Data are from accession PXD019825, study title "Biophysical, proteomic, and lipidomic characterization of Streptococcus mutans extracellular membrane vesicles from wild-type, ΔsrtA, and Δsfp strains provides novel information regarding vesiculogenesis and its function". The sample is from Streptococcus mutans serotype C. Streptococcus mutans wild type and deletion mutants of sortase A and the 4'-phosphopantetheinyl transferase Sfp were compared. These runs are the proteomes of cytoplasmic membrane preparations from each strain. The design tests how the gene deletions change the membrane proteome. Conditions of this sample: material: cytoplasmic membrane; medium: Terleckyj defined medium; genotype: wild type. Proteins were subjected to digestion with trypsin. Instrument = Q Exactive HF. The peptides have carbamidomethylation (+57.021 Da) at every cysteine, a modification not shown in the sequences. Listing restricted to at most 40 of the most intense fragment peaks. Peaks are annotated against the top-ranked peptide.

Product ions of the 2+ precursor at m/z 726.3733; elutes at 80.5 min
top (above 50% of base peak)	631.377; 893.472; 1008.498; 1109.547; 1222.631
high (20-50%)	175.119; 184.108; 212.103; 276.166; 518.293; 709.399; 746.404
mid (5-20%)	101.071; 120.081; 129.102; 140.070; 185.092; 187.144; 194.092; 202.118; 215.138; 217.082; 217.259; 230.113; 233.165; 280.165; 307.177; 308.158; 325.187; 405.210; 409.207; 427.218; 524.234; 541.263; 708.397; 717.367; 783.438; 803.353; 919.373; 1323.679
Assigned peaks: y1 +R (175.12), y2 +T (276.17), y3 +E (405.21), y4 +I (518.29), y5 +I (631.38), y6 +D (746.40), y7 +F (893.47), y8 +D (1008.50), y9 +T (1109.55), y10 +I (1222.63), y11 +T (1323.68), b2 +QT (230.11), b2-H2O (212.10), b3-H2O (325.19), b4-NH3 (427.22), b5-H2O (541.26), b7-H2O (803.35), a1 (101.07), a2 (202.12), parent-H2O++ (717.37), int(TI-CO) (187.14), int(TI) (215.14), int(TD) (217.08), F immonium (120.08)
Top hit: QTITDFDIIETR - 99%
Mods: none
Formula: C63H102N16O23
Theoretical neutral mass: 1450.7304 Da
Precursor mass error: +1.2 ppm
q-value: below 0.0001
Measured neutral mass: 1450.732 Da